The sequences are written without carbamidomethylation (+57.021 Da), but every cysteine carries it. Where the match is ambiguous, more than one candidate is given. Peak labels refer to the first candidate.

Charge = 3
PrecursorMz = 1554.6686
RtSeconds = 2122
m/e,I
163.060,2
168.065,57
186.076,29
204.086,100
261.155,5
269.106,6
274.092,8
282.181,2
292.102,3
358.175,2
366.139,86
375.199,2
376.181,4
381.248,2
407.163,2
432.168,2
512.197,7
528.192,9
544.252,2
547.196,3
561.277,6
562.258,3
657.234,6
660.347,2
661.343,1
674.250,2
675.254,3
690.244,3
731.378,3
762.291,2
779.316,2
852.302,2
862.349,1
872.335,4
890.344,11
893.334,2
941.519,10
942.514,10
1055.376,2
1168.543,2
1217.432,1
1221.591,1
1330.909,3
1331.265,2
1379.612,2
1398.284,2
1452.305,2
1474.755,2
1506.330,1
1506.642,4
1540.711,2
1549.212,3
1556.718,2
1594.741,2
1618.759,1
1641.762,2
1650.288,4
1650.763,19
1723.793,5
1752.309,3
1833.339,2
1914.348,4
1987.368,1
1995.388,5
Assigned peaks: none
Possible identities: not identified

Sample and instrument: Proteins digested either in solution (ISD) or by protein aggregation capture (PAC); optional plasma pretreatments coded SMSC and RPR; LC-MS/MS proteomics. Protease: trypsin. Fragmentation type: HCD.